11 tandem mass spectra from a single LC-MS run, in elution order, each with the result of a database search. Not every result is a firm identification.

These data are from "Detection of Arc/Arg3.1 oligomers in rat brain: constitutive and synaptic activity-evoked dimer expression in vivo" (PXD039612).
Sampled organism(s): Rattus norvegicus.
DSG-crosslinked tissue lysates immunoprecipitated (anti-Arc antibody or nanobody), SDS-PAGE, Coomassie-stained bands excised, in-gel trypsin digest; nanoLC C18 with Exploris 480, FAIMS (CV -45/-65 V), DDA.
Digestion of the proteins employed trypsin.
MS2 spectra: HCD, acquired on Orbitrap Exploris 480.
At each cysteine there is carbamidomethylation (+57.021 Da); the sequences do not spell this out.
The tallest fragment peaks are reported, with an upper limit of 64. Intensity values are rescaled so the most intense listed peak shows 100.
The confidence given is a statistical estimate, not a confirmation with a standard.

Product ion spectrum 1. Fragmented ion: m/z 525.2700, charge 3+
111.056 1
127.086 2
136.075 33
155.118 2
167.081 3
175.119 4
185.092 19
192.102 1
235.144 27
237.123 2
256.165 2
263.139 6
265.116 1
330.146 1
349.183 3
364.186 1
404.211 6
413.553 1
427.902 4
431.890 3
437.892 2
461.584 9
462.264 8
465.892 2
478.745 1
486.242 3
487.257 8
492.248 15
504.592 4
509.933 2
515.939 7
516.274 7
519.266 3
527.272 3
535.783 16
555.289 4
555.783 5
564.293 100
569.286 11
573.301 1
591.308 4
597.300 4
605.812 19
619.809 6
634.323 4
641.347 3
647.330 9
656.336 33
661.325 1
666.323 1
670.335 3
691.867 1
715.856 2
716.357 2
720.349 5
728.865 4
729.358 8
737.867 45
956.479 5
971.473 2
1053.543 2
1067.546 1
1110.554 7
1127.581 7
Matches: unknown

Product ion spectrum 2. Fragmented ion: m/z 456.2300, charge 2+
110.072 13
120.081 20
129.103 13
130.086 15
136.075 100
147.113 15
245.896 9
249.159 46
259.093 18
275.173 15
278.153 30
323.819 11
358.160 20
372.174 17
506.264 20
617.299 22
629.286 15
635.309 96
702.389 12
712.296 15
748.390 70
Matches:
1. YLEEVMK (confidence 95%)
Modified residues: none; Monoisotopic mass: 910.4470 Da; From protein: Phosphoacetylglucosamine mutase (Pgm3, A6I1U8); Residues: 337-343
Peak labels:
y1 +K 147.113
y2 +M 278.153
y4 +EV 506.264
y5 +E 635.309
y6 +L 748.390
y1-H2O 129.103
y1-NH3 130.086
y5-H2O 617.299
a2 249.159
internal EE 259.093
internal EEV 358.160
internal LEE 372.174
Y immonium 136.075

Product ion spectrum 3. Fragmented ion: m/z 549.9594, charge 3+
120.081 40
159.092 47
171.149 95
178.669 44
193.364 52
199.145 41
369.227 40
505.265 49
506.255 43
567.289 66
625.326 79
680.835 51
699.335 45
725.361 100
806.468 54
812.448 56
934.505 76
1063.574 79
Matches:
1. VVAEWEQTKLDTTK (confidence 90%)
Modified residues: none; Monoisotopic mass: 1646.8516 Da
Peak labels:
y7 806.468
y8 +Q 934.505
y9 +E 1063.574
y10 2+ +W 625.326
y12 2+ +AE 725.361
b2 +VV 199.145
y11-H2O 2+ 680.835
b5-H2O 567.289
a2 171.149
W immonium 159.092

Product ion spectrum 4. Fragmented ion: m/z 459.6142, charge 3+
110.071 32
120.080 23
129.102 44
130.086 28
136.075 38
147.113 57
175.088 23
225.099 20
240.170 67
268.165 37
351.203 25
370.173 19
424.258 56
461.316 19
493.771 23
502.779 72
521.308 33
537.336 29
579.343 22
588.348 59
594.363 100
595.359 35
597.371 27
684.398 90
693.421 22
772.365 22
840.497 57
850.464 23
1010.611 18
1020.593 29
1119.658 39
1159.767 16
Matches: unassigned

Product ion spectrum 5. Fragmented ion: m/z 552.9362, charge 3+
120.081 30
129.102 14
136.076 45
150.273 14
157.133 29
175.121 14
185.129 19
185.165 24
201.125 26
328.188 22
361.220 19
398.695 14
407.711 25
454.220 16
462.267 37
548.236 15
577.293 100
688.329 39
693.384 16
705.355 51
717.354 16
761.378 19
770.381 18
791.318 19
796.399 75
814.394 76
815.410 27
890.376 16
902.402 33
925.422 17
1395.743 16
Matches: none found

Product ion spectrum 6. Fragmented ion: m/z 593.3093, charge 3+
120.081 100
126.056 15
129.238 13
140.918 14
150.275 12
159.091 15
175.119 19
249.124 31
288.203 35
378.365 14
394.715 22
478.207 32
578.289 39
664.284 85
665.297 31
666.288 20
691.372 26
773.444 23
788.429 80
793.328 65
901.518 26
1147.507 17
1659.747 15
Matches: no peptide assigned

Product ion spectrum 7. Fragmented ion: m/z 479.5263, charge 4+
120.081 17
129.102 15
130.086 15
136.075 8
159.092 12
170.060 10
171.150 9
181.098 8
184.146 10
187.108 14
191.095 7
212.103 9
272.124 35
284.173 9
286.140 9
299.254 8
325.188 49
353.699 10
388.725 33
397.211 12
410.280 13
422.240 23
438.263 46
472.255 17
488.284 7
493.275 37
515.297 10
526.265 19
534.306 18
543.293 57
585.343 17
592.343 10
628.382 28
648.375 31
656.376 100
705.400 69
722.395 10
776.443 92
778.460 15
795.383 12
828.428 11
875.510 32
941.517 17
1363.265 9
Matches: none found

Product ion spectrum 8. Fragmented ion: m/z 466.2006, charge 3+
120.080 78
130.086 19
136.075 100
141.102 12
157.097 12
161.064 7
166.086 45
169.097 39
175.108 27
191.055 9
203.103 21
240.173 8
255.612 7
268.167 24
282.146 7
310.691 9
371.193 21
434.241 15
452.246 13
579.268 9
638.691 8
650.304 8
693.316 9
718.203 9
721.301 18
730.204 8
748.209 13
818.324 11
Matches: no peptide assigned

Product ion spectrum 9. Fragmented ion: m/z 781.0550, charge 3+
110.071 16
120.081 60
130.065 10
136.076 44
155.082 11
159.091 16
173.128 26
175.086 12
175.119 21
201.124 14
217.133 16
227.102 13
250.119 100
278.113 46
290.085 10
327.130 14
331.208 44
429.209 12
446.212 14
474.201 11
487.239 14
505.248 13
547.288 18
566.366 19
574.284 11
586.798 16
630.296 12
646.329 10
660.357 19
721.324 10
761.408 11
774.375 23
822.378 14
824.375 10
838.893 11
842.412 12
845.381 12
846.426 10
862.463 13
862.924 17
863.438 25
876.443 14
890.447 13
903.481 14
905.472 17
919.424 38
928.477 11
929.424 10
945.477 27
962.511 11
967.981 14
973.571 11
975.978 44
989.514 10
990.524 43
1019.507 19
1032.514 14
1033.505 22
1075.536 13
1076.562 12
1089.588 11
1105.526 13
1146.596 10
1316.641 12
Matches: no peptide assigned

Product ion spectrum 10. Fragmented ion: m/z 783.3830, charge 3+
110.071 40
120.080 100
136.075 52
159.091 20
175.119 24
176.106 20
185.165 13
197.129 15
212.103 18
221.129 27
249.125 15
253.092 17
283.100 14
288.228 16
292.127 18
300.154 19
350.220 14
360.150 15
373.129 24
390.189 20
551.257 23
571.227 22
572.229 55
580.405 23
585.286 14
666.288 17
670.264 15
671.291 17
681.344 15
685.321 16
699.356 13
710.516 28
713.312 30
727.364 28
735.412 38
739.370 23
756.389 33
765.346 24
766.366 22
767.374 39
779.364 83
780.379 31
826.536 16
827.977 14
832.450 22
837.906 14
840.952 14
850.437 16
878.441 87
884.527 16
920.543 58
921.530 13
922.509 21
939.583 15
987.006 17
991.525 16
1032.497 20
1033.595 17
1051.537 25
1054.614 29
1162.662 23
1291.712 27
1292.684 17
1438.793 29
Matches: not identified

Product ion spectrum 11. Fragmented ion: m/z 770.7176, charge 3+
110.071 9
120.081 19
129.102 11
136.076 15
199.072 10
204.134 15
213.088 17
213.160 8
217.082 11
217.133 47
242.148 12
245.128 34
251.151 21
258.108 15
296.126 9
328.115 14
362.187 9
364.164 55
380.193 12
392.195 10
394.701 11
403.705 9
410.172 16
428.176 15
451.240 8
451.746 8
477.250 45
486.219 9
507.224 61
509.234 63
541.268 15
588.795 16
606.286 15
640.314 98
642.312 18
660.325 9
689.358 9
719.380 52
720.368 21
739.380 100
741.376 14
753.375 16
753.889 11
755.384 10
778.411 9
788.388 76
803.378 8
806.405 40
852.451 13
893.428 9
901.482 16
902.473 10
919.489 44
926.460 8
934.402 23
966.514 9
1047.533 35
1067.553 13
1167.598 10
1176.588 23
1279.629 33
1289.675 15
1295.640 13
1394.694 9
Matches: unknown
Part of the spectrum fits: HLEEPLSLQELDTSSGVLLPFFDPDTNIVYLCGK (5+), giving y2 204.134, b2 251.151, y3 364.164, b3 380.193, y4 477.250, b4 509.234, b5 606.286, y5 640.314, y6 739.380, b7 806.405, b8 919.489, y8 966.514, y9 1067.553, b10 1176.588, y11 1279.629, b11 1289.675